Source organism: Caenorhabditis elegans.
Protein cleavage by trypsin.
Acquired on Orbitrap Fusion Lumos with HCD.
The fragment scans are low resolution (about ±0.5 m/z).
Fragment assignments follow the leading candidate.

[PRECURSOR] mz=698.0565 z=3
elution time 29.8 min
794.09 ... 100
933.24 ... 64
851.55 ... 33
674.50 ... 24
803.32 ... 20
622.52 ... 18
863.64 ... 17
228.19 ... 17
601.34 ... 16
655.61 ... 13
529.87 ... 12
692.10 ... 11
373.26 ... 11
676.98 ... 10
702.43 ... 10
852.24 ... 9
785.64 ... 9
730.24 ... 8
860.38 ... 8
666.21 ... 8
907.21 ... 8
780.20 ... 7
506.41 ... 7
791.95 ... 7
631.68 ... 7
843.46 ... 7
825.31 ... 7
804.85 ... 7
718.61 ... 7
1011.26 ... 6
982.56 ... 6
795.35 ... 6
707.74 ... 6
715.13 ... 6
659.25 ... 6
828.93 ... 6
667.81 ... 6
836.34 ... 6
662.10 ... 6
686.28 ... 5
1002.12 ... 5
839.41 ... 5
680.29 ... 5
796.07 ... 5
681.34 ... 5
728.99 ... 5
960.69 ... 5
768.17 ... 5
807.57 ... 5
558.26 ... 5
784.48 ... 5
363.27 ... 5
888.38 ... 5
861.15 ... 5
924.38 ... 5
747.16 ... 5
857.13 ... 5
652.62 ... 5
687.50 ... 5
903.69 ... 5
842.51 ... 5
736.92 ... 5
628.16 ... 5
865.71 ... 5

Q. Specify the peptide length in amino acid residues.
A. Peptide length = 19 residues.

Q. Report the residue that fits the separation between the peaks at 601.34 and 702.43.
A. Difference 101.09, in line with threonine (T) (residue mass 101.05).

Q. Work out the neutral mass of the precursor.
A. The m/z less the proton mass (1.00728), all multiplied by 3, is 2091.148 Da.

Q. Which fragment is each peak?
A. 373.26 -> y3 +VVR, 601.34 -> y5 +LD, 702.43 -> y6 +T, 794.09 -> y14^2, 851.55 -> y15^2 +D, 933.24 -> y16^2 +Y, 622.52 -> y16^3, 982.56 -> y17^2 +V, 655.61 -> y17^3, 1011.26 -> y18^2 +G, 674.50 -> y18^3, 228.19 -> b3 +AGV, 529.87 -> y14^3 or b15-H2O^3, 803.32 -> b15^2 or y7, 692.10 -> p-H2O^3

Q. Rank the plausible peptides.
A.
  AGVYDPKRVFGVTTLDVVR	near certain, 99%